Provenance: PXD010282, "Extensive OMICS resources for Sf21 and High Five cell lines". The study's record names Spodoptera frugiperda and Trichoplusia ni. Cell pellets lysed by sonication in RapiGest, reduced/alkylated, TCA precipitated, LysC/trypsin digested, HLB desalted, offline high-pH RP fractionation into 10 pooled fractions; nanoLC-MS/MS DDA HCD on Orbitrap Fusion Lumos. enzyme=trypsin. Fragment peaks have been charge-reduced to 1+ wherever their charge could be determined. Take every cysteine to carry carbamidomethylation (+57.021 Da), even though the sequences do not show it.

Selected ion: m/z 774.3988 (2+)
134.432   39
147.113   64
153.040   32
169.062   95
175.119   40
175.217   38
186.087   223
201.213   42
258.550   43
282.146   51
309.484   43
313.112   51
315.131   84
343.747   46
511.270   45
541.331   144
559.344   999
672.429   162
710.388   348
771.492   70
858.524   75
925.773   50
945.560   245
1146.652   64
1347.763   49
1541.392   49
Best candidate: ANESNSSSVIPTTIK
Reliability: 0.99
Lower-ranked matches: none
Molecular formula: C64H110N18O26
Cleavages seen: 8 of 14
From protein: Transmembrane and ubiquitin-like domain-containing protein 1 (LOC113505786, A0A7E5WVT7)
Residues: 178-192
Protein's organism: Trichoplusia ni
Neutral mass: 1546.783 Da
Marked peaks: 147.113 y(1), 169.062 b(2)-NH3, 186.087 b(2), 315.131 b(3), 541.331 y(5)-H2O, 559.344 y(5), 672.429 y(6), 771.492 y(7), 858.524 y(8), 945.560 y(9)